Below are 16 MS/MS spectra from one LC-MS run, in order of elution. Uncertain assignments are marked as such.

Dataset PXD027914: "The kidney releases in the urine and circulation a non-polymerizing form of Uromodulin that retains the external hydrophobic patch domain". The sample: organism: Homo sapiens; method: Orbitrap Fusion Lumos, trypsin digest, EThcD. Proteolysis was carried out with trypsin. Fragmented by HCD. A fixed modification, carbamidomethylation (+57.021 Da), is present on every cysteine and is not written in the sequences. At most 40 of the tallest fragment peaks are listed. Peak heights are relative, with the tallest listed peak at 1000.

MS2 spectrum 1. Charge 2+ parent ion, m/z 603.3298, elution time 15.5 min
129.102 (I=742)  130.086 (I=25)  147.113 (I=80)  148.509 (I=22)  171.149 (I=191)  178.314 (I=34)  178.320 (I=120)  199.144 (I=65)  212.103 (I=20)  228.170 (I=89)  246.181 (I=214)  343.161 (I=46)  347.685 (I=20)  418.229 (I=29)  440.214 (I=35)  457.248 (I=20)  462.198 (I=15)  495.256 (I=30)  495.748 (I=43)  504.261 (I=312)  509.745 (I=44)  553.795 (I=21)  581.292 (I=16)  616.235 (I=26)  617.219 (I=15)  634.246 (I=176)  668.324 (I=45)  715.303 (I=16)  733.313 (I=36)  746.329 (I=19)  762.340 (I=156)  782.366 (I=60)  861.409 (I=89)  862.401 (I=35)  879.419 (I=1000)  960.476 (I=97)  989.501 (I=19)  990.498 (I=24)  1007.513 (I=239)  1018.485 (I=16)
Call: VVKPNSYGDVK
Confidence: 0.99
Share of listed intensity explained: 86%
Bonds covered: 9 of 10
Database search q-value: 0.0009
Precursor neutral mass: 1204.645 Da
Matched peaks:
129.10,y1-18
130.09,y1-17
147.11,y1
171.15,a2
199.14,b2
212.10,internal PN
228.17,y2-18
246.18,y2
418.23,y4
440.21,y8(2+)
462.20,internal PNSY
495.26,y9-18(2+)
495.75,y9-17(2+)
504.26,y9(2+)
553.80,y10(2+)
581.29,y5
634.25,internal PNSYGD
668.32,y6
782.37,y7
861.41,y8-18
862.40,y8-17
879.42,y8
960.48,b9
989.50,y9-18
1007.51,y9

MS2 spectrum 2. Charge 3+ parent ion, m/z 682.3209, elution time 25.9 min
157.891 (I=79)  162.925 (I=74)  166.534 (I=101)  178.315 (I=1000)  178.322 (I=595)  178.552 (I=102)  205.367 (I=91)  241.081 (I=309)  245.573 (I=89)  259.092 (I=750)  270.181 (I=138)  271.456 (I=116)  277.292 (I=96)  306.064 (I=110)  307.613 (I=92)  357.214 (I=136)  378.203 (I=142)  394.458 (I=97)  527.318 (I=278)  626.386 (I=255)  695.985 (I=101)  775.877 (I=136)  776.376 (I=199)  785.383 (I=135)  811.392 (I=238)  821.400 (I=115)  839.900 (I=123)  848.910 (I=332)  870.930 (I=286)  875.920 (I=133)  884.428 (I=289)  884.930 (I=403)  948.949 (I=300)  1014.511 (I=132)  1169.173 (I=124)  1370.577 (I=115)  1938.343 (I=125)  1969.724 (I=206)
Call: KEVAVVEGSDTGAHSTAGAEE isolated at M+1
Confidence: 0.90
Share of listed intensity explained: 47%
Bonds covered: 7 of 20
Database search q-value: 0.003
Precursor neutral mass: 2043.941 Da (M+1 peak)
Matched peaks:
259.09,y2-18
270.18,internal VAV
357.21,b3
527.32,b5
626.39,b6
775.88,b16-18(2+)
776.38,b16-18(2+) 13C
811.39,b17-18(2+)
839.90,b18-18(2+)
848.91,b18(2+)
875.92,b19-17(2+)
884.43,b19(2+)
884.93,b19(2+) 13C
948.95,b20(2+)
1014.51,b10

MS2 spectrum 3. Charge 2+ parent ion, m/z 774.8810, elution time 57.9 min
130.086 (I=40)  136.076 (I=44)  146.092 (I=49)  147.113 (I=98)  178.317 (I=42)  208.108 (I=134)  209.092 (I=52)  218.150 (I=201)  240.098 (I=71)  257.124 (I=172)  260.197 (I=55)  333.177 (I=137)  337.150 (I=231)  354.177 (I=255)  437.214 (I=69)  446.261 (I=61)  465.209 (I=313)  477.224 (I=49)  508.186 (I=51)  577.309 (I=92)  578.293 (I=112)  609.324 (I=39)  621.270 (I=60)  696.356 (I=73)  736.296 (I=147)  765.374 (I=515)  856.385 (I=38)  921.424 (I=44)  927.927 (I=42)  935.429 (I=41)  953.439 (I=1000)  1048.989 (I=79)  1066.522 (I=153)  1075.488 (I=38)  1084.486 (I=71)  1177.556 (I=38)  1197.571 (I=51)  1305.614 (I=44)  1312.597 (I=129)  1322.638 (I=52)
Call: QPQQLPCSYIDAK isolated at M+1
Confidence: 0.99
Share of listed intensity explained: 91%
Bonds covered: 11 of 12
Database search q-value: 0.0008
Precursor neutral mass: 1547.747 Da (M+1 peak)
Matched peaks:
130.09,y1-17
136.08,immonium Y
147.11,y1
208.11,b2-18
209.09,b2-17
218.15,y2
257.12,internal QQ
333.18,y3
337.15,b3-17
354.18,b3
446.26,y4
465.21,b4-17
477.22,y8(2+)
508.19,internal PCSY
577.31,b5-18
578.29,b5-17
609.32,y5
621.27,internal PCSYI
696.36,y6
736.30,internal PCSYID
765.37,p-18(2+)
856.39,y7
921.42,b8-18
935.43,y8-18
953.44,y8
1066.52,y9
1084.49,b9-18
1177.56,y10-17
1197.57,b10-18
1305.61,y11-17
1312.60,b11-18
1322.64,y11

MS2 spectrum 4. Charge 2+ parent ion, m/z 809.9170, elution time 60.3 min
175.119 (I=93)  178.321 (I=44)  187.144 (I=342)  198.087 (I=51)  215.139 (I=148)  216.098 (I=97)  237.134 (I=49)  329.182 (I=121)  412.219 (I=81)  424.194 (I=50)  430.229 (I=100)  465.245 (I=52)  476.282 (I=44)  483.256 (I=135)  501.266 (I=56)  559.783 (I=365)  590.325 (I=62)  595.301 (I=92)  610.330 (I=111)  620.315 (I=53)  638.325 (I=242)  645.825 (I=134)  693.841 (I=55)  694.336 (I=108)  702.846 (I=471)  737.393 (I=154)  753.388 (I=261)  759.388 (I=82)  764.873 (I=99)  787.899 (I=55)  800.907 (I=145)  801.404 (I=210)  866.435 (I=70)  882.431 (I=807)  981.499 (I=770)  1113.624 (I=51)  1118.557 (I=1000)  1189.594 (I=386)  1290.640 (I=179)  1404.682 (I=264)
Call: TINTAHVEYNSTIR
Confidence: 0.99
Share of listed intensity explained: 96%
Bonds covered: 11 of 13
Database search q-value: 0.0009
Precursor neutral mass: 1617.819 Da
Matched peaks:
175.12,y1
187.14,a2
198.09,internal NT-18
215.14,b2
216.10,internal NT
237.13,internal HV
329.18,b3
412.22,b4-18
424.19,internal NTAH
430.23,b4
476.28,y4
483.26,b5-18
501.27,b5
559.78,y9(2+)
590.33,y5
595.30,y10(2+)
610.33,a6
620.32,b6-18
638.33,b6
645.83,y11(2+)
693.84,y12-18(2+)
694.34,y12-17(2+)
702.85,y12(2+)
737.39,b7
753.39,y6
759.39,y13(2+)
800.91,p-18(2+)
801.40,p-17(2+)
866.44,b8
882.43,y7
981.50,y8
1118.56,y9
1189.59,y10
1290.64,y11
1404.68,y12

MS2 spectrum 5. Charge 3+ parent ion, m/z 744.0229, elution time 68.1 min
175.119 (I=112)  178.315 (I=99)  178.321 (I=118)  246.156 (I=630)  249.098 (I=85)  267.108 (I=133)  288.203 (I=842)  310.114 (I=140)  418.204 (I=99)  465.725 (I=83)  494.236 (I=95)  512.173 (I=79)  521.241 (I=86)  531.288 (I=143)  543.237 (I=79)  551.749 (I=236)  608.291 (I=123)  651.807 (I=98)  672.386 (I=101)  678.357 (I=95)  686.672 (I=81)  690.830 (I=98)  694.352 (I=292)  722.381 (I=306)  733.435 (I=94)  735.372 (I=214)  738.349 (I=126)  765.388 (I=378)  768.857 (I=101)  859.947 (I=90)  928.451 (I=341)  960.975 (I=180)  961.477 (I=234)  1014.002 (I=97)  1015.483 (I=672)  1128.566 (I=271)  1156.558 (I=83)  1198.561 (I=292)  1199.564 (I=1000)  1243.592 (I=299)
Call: (+43.01)-EHSDKPLHDISYAYLGDAR
Confidence: 0.75
Lower-ranked matches: other, 0.25
Precursor neutral mass: 2229.047 Da
Matched peaks:
175.12,y1
246.16,y2
310.11,b2
418.20,y4
494.24,b8(2+)
512.17,b4
531.29,y5
543.24,b9-17(2+)
551.75,b9(2+)
608.29,b10(2+)
651.81,b11(2+)
686.67,y18(3+)
690.83,y12(2+)
694.35,y6
738.35,p-17(3+)
765.39,y7
768.86,b13(2+)
859.95,y15(2+)
928.45,y8
960.98,y17(2+)
961.48,y17(2+) 13C
1015.48,y9
1128.57,y10
1243.59,y11

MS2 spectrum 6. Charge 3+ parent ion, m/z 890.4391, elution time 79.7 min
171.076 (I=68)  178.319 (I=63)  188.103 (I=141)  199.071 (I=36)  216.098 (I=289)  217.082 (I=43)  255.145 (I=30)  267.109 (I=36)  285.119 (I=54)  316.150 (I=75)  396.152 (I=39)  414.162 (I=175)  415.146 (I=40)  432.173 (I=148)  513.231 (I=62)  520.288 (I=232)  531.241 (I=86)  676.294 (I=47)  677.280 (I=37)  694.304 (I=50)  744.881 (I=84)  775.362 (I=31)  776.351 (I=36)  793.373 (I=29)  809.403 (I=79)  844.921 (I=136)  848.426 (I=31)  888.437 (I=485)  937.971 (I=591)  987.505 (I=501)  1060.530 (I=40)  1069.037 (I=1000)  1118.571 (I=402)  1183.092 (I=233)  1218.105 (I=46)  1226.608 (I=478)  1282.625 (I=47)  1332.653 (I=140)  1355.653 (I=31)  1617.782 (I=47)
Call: NTSEVYVVSAERPAGSTANVDFTPR isolated at M+2
Confidence: 0.99
Share of listed intensity explained: 95%
Bonds covered: 13 of 24
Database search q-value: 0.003
Precursor neutral mass: 2668.295 Da (M+2 peak)
Matched peaks:
188.10,a2
199.07,b2-17
216.10,b2
217.08,internal SE
255.15,y2-17
285.12,b3-18
316.15,internal SEV
414.16,b4-18
415.15,b4-17
432.17,b4
513.23,b5-18
520.29,y4
531.24,b5
676.29,b6-18
677.28,b6-17
694.30,b6
744.88,y14(2+)
775.36,b7-18
776.35,b7-17
793.37,b7
809.40,y15(2+)
844.92,y16(2+)
848.43,y7
888.44,y17(2+)
937.97,y18(2+)
987.51,y19(2+)
1060.53,y20-17(2+)
1069.04,y20(2+)
1118.57,y21(2+)
1183.09,y22(2+)
1218.11,y23-17(2+)
1226.61,y23(2+)
1332.65,y13

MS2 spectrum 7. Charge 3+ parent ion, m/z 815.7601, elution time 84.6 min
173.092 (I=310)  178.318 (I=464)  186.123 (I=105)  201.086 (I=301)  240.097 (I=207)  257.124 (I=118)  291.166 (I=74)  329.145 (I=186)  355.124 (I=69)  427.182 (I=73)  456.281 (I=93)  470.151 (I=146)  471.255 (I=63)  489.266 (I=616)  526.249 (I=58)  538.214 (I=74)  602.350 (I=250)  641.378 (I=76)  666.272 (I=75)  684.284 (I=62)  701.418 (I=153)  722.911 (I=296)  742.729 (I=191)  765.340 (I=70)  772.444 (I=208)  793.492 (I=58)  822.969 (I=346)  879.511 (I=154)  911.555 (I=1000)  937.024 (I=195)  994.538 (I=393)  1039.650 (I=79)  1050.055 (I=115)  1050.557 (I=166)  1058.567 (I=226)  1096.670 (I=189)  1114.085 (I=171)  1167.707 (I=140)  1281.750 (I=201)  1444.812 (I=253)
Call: AEQQDDLTVYNAGKPIVLPTSGK isolated at M+1
Confidence: 0.99
Share of listed intensity explained: 81%
Bonds covered: 17 of 22
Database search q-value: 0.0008
Precursor neutral mass: 2444.258 Da (M+1 peak)
Matched peaks:
173.09,a2
186.12,y2-18
201.09,b2
257.12,internal QQ
291.17,y3
329.15,b3
456.28,y9(2+)
471.26,y5-18
489.27,y5
602.35,y6
641.38,y13(2+)
701.42,y7
722.91,y14(2+)
772.44,y15(2+)
822.97,y16(2+)
879.51,y17(2+)
911.56,y9
937.02,y18(2+)
994.54,y19(2+)
1039.65,y10
1050.06,y20-17(2+)
1050.56,y20-17(2+) 13C
1058.57,y20(2+)
1096.67,y11
1114.09,y21-17(2+)
1167.71,y12
1281.75,y13
1444.81,y14

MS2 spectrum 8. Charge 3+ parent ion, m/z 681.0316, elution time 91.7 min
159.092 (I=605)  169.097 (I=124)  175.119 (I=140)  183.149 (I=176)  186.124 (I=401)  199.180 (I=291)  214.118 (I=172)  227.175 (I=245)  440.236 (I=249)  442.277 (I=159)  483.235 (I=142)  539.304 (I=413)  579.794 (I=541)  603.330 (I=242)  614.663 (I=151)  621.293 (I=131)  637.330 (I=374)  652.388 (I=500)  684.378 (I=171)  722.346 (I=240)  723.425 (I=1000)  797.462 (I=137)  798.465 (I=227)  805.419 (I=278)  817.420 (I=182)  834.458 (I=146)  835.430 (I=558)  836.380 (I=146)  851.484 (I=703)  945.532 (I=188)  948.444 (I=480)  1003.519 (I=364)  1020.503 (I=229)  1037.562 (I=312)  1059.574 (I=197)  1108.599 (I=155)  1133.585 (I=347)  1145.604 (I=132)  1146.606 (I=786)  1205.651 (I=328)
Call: TPHDVTALPAWQALVQHR isolated at M+1
Confidence: 0.99
Share of listed intensity explained: 53%
Bonds covered: 11 of 17
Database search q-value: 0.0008
Precursor neutral mass: 2040.073 Da (M+1 peak)
Matched peaks:
159.09,immonium W
169.10,internal PA
175.12,y1
440.24,y3
483.24,internal PAWQ
539.30,y4
603.33,y10(2+)
614.66,y16(3+)
652.39,y5
722.35,b7
723.43,y6
817.42,b8-18
834.46,y7-17
835.43,b8
851.48,y7
1003.52,b10
1037.56,y8
1108.60,y9
1205.65,y10

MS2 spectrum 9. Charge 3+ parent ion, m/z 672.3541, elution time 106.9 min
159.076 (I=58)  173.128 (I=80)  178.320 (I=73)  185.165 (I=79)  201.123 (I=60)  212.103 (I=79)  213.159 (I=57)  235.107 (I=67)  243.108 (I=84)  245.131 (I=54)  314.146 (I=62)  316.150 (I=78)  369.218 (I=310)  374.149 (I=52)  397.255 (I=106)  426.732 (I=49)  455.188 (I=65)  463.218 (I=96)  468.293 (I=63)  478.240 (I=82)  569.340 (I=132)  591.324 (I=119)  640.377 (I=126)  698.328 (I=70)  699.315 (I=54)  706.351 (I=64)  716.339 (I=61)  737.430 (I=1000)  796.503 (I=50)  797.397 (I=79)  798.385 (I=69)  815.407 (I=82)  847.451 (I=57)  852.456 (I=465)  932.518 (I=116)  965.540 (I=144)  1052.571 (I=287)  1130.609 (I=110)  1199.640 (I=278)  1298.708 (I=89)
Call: GTANQMLVFSIDPATAHLK isolated at M+1
Confidence: 0.99
Share of listed intensity explained: 91%
Bonds covered: 11 of 18
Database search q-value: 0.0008
Precursor neutral mass: 2014.040 Da (M+1 peak)
Matched peaks:
159.08,b2
173.13,internal SI-28
185.17,internal LV-28
201.12,internal SI
212.10,b3-18
213.16,internal LV
235.11,internal FS
243.11,internal NQ
245.13,internal ML
314.15,internal ANQ
316.15,internal SID
369.22,y7(2+)
374.15,internal NQM
397.26,y3
426.73,y8(2+)
455.19,b5-17
463.22,internal FSID
468.29,y4
478.24,internal PATAH
569.34,y5
591.32,y11-18(2+)
640.38,y6
698.33,b7-18
699.32,b7-17
716.34,b7
737.43,y7
797.40,b8-18
798.39,b8-17
815.41,b8
852.46,y8
965.54,y9
1052.57,y10
1199.64,y11
1298.71,y12

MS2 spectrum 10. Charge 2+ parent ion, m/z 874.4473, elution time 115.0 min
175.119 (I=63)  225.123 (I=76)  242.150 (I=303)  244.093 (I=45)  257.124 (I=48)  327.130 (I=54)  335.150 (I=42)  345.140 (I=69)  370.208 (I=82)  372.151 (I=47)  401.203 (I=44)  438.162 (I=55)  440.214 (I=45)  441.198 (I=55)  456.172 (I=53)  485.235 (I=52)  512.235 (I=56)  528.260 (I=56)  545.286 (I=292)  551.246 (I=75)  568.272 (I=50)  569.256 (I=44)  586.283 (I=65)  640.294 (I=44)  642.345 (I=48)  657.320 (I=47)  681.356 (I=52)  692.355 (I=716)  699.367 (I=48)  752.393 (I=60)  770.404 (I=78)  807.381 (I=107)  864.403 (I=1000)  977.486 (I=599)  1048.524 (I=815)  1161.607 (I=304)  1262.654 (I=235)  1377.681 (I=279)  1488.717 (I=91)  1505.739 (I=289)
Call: LQQDTLAIGDFPLCR isolated at M+1
Confidence: 0.50
Lower-ranked matches: LQQDTLALGDFPLCR isolated at M+1, 0.50
The sequence fits with Ile and with Leu.
Precursor neutral mass: 1746.880 Da (M+1 peak)
Matched peaks under the best match:
175.12,y1
225.12,b2-17
242.15,b2
244.09,internal QD
257.12,internal QQ
327.13,internal QDT-18
335.15,y2
345.14,internal QDT
370.21,b3
372.15,internal QQD
401.20,internal DTLA
485.24,b4
528.26,y4-17
545.29,y4
568.27,b5-18
569.26,b5-17
586.28,b5
681.36,b6-18
692.36,y5
699.37,b6
752.39,b7-18
770.40,b7
807.38,y6
864.40,y7
977.49,y8
1048.52,y9
1161.61,y10
1262.65,y11
1377.68,y12
1488.72,y13-17
1505.74,y13

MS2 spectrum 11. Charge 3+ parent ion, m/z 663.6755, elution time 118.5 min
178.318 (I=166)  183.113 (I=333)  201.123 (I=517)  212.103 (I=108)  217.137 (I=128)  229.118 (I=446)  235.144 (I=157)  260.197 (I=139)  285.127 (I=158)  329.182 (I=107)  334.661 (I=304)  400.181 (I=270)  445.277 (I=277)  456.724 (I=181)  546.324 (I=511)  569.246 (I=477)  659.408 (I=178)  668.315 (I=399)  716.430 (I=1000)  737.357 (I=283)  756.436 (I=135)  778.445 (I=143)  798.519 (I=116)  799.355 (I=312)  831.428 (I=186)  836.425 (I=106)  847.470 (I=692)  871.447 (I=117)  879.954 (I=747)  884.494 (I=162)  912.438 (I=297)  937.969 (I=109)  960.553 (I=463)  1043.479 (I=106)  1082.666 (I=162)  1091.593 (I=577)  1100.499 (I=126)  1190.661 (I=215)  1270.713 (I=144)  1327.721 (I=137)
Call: LDPNGYHVMLMGLTGQIK isolated at M+2
Confidence: 0.80
Lower-ranked matches: LDPNGYHVMLMGLTGQLK isolated at M+2, 0.05; other, 0.15
The sequence fits with Ile and with Leu.
Precursor neutral mass: 1988.005 Da (M+2 peak)
Matched peaks under the best match:
201.12,a2
212.10,internal PN
229.12,b2
260.20,y2
329.18,internal GLTG
445.28,y4
546.32,y5
569.25,internal PNGYH
659.41,y6
668.32,internal PNGYHV
716.43,y7
831.43,y15(2+)
847.47,y8
871.45,y16-17(2+)
879.95,y16(2+)
912.44,b17-17(2+)
960.55,y9
1091.59,y10
1190.66,y11
1327.72,y12

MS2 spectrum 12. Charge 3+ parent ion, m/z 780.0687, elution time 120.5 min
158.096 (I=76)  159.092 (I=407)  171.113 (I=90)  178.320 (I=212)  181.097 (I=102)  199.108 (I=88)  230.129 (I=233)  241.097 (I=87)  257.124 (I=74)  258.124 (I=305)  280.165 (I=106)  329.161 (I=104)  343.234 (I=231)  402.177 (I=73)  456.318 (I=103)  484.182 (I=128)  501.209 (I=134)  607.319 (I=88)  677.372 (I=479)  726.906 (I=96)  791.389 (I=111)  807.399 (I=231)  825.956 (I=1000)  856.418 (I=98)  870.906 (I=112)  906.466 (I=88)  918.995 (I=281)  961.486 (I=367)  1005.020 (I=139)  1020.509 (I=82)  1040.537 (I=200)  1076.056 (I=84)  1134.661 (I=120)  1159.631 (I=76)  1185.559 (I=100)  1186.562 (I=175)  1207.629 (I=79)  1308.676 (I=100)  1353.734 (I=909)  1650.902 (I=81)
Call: WAAGDWPTVPGESERIELPVK isolated at M+1
Confidence: 0.90
Share of listed intensity explained: 66%
Bonds covered: 9 of 20
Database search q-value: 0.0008
Precursor neutral mass: 2337.184 Da (M+1 peak)
Matched peaks:
159.09,immonium W
171.11,internal PT-28
181.10,internal PT-18
199.11,internal PT
230.13,a2
258.12,b2
329.16,b3
343.23,y3
456.32,y4
501.21,b5
677.37,y12(2+)
726.91,y13(2+)
825.96,y15(2+)
919.00,y16(2+)
1005.02,y18(2+)
1040.54,y19(2+)
1076.06,y20(2+)
1353.73,y12
1650.90,y15

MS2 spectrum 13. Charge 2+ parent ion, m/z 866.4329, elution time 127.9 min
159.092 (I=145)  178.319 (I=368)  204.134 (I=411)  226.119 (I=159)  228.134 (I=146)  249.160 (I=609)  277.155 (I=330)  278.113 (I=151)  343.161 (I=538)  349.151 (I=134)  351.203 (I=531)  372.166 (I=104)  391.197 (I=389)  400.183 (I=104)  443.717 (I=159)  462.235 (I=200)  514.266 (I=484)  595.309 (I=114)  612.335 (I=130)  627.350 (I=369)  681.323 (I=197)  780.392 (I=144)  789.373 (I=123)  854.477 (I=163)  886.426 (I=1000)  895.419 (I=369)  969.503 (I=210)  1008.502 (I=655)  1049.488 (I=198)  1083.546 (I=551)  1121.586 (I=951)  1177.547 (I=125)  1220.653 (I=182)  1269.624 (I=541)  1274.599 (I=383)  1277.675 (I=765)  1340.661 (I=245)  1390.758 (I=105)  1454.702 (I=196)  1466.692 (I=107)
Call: LYNAWNDNILYFGK isolated at M+1
Confidence: 0.95
Share of listed intensity explained: 50%
Bonds covered: 10 of 13
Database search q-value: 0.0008
Precursor neutral mass: 1730.851 Da (M+1 peak)
Matched peaks:
159.09,immonium W
204.13,y2
228.13,internal NI
249.16,a2
277.16,b2
278.11,internal YN
343.16,internal DNI
349.15,internal YNA
351.20,y3
372.17,internal NAW
391.20,b3
462.24,b4
514.27,y4
627.35,y5
854.48,y7
969.50,y8
1083.55,y9
1269.62,y10
1340.66,y11
1454.70,y12

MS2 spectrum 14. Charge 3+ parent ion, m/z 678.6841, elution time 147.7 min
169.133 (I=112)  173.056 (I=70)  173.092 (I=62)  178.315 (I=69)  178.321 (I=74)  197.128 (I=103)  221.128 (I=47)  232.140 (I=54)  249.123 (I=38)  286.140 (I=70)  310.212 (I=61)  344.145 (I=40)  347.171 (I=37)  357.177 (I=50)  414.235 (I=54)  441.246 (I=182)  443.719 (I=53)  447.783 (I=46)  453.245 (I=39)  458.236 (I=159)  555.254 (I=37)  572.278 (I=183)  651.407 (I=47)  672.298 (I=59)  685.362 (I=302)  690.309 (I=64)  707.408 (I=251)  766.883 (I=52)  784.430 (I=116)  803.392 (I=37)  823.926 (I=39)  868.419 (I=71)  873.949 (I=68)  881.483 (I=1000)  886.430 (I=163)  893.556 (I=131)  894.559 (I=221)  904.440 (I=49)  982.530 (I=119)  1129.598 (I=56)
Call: QAFLDDLTFTPVINPEGR isolated at M+1
Confidence: 0.99
Share of listed intensity explained: 67%
Bonds covered: 11 of 17
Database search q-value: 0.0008
Precursor neutral mass: 2033.030 Da (M+1 peak)
Matched peaks:
169.13,internal PV-28
197.13,internal PV
221.13,internal TF-28
232.14,y2
249.12,internal TF
310.21,internal PVI
344.15,internal LDD
347.17,b3
441.25,y8(2+)
458.24,y4
555.25,y5-17
572.28,y5
672.30,b6-18
685.36,y6
690.31,b6
784.43,y7
803.39,b7
881.48,y8
886.43,b8-18
904.44,b8
982.53,y9
1129.60,y10

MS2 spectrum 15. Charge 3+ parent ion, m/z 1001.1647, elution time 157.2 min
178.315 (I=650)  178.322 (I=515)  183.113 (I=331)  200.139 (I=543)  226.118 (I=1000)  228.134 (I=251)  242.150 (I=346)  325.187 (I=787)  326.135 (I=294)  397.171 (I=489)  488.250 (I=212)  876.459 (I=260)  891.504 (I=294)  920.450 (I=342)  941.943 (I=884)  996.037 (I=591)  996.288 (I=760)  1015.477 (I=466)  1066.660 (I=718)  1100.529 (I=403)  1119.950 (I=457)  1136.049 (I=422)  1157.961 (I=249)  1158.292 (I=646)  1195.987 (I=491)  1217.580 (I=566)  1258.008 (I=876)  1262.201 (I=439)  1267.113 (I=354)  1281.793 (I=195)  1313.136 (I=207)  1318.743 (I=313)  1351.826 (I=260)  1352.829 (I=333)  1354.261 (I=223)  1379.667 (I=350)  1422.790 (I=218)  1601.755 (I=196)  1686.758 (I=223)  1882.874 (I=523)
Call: IQPQVYAGLFPVSSDDFEDFREALQK isolated at M+2
Confidence: 0.85
Lower-ranked matches: other, 0.15
Share of listed intensity explained: 33%
Bonds covered: 9 of 25
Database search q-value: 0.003
Precursor neutral mass: 3000.472 Da (M+2 peak)
Matched peaks:
242.15,b2
325.19,internal PQV
488.25,internal PQVY
891.50,y7
941.94,y16(2+)
1015.48,y17(2+)
1100.53,y19(2+)
1136.05,y20(2+)
1217.58,y21(2+)
1267.11,y22(2+)
1379.67,y24(2+)
1686.76,y14
1882.87,y16

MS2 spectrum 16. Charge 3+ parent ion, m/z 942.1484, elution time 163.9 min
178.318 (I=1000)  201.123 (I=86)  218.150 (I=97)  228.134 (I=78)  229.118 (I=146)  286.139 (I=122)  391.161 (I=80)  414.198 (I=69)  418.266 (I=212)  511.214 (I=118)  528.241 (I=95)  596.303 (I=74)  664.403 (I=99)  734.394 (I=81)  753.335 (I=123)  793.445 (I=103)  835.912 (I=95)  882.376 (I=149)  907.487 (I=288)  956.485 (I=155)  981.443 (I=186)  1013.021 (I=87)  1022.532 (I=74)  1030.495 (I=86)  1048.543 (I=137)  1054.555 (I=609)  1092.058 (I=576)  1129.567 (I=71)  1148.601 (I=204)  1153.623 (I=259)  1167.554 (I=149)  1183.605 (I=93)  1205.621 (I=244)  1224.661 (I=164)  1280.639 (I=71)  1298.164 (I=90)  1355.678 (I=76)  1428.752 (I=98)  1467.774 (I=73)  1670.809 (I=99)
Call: LDGQNLSAIRDPDGFAVFNEFVSLAK isolated at M+1
Confidence: 0.99
Share of listed intensity explained: 68%
Bonds covered: 19 of 25
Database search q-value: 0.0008
Precursor neutral mass: 2823.423 Da (M+1 peak)
Matched peaks:
201.12,a2
218.15,y2
228.13,internal NL
229.12,b2
286.14,b3
391.16,internal FNE
414.20,b4
418.27,y4
511.21,b5-17
528.24,b5
664.40,y6
793.45,y7
835.91,b16(2+)
907.49,y8
956.49,y17(2+)
1013.02,y18(2+)
1048.54,y19(2+)
1054.56,y9
1092.06,y20(2+)
1148.60,y21(2+)
1153.62,y10
1183.61,b11
1205.62,y22(2+)
1224.66,y11
1298.16,y24(2+)
1355.68,y25(2+)
1428.75,y13
1670.81,b16